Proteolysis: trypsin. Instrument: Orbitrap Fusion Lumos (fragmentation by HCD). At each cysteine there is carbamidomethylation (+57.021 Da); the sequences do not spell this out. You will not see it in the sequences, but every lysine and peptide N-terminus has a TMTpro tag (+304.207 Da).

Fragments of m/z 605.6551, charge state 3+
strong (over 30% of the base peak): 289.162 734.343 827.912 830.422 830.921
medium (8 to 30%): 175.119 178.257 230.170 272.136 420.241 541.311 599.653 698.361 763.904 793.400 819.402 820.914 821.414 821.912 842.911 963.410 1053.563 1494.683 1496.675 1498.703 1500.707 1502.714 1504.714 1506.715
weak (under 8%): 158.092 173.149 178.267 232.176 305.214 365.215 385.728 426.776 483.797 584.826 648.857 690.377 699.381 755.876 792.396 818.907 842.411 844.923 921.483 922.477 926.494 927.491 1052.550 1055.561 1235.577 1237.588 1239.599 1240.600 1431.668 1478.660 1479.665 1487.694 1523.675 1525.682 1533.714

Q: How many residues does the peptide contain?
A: Residues: 11.

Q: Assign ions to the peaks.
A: 175.119 [y1+], 289.162 [y2+], 734.343 [y6+], 963.410 [y9+], 698.361 [y10++], 420.241 [b1+], 426.776 [b2++], 483.797 [b4++], 541.311 [b5++], 584.826 [b6++], 648.857 [b7++], 699.381 [b8++], 763.904 [b9++], 158.092 [y1-NH3+], 272.136 [y2-NH3+], 690.377 [b8-H2O++], 599.653 [precursor-H2O+++], 305.214 [tag ion]

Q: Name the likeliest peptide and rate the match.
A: DKGGDSQTENR
Probability: 99%
Other possibilities: n/a

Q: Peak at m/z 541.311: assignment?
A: m/z 541.311 is labelled b5++, which refers to the first 5 residues (DKGGD), charge 2+.

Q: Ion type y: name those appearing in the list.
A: y1, y2, y6, y9 and y10.

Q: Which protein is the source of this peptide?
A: FH1/FH2 domain-containing protein 3 (Fhod3, Q76LL6), residues 541 to 551.